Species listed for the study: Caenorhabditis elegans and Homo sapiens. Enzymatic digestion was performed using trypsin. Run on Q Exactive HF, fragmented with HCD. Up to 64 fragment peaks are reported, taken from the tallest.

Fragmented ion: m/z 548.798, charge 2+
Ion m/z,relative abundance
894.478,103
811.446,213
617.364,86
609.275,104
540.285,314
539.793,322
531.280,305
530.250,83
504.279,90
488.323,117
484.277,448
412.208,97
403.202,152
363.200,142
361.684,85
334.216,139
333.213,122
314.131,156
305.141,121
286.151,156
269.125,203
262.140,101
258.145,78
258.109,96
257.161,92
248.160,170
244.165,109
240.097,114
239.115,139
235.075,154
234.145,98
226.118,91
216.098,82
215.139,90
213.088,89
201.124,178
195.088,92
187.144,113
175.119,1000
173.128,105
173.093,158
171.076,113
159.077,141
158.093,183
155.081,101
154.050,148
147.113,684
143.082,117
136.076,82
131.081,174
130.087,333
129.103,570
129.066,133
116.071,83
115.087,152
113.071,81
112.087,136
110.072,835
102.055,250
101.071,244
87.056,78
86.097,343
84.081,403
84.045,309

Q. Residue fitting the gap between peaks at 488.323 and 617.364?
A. Peak-to-peak difference 129.041; matches glutamate (E), residue mass 129.043.

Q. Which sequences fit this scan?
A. ERGHELTVR
P(correct): 99%

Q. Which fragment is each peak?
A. 175.119 = y1; 488.323 = y4; 617.364 = y5; 811.446 = y7; 484.277 = y8²⁺; 286.151 = b2; 609.275 = b5; 305.141 = b5²⁺; 361.684 = b6²⁺; 412.208 = b7²⁺; 158.093 = y1-NH3; 257.161 = y2-NH3; 269.125 = b2-NH3; 403.202 = b7-H2O²⁺; 102.055 = a1; 539.793 = p-H2O²⁺; 540.285 = p-NH3²⁺; 173.128 = int TV-CO; 187.144 = int LT-CO; 195.088 = int GH; 201.124 = int TV; 215.139 = int LT; 84.045 = imm E-H2O; 86.097 = imm L/I; 110.072 = imm H; 112.087 = imm R-NH3

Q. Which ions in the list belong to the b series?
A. b2, b5, b6 and b7.

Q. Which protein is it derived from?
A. Dolichyl-diphosphooligosaccharide--protein glycosyltransferase 48 kDa subunit (ostb-1, P45971, Caenorhabditis elegans), residues 45 to 53.

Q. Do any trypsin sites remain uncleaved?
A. Uncut after R2; total 1.